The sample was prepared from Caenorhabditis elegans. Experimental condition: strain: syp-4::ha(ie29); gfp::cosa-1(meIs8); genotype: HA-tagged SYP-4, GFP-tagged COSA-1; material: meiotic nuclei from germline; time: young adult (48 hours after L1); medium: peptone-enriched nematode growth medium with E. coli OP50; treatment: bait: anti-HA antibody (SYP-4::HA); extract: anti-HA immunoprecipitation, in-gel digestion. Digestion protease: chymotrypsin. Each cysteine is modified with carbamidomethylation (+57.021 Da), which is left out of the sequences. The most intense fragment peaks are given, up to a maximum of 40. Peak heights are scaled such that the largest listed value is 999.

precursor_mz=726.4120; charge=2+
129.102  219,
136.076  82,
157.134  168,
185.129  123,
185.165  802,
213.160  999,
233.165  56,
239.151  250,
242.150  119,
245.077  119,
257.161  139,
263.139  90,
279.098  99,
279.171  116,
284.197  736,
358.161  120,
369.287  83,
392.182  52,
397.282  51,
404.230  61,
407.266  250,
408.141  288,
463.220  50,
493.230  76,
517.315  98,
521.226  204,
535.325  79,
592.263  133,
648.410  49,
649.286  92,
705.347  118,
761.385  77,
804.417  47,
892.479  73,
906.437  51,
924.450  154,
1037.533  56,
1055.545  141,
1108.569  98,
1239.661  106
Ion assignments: 279.171 (y2) | 407.266 (y3) | 535.325 (y4) | 648.410 (y5) | 892.479 (y7) | 1055.545 (y8) | 1239.661 (y10) | 213.160 (b2) | 284.197 (b3) | 397.282 (b4) | 804.417 (b7) | 517.315 (y4-H2O) | 1037.533 (y8-H2O) | 185.165 (a2) | 369.287 (a4) | 157.134 (int LA-CO) | 185.129 (int LA) | 242.150 (int IQ) | 245.077 (int DE) | 257.161 (int QK) | 279.098 (int YD) | 358.161 (int DEI) | 392.182 (int IYD) | 404.230 (int QKF) | 408.141 (int YDE) | 463.220 (int AIYD) | 521.226 (int IYDE) | 136.076 (immonium Y)
ID: VLAIYDEIQKFI
Match confidence: low, 50%
Alternatives: VLAIYDEIQKFL (low, 50%)
Precursor neutral mass: 1450.809 Da